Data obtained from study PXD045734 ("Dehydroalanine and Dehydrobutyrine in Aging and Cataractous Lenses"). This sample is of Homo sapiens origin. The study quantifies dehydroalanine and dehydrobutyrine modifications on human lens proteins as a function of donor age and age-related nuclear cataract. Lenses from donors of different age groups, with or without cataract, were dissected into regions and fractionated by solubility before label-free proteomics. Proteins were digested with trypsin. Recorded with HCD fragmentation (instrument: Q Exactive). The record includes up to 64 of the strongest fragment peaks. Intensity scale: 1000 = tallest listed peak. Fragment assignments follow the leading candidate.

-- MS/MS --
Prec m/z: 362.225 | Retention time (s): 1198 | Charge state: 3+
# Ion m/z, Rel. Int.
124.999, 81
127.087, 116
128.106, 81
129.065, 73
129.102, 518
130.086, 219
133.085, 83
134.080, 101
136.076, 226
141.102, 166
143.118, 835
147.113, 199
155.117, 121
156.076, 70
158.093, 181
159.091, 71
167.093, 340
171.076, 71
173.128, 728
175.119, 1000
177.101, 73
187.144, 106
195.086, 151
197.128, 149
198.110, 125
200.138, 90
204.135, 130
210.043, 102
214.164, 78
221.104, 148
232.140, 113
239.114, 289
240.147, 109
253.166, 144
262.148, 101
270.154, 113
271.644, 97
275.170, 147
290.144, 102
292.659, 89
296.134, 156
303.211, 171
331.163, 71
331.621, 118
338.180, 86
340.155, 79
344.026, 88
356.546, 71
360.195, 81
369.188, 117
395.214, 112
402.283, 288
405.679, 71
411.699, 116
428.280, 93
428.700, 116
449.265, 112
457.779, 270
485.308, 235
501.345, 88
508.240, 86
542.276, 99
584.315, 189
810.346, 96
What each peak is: a1 143.118, y1-NH3 158.093, y1 175.119, b4²⁺ 292.659, y2 303.211, precursor-NH3³⁺ 356.546, y3 402.283, y7-NH3²⁺ 449.265, y7²⁺ 457.779, y4 501.345, b4 584.315
Possible identities:
1. (+57.02)-LREQVVKR - 50%
2. LRE(+57.02)QVVKR - 30%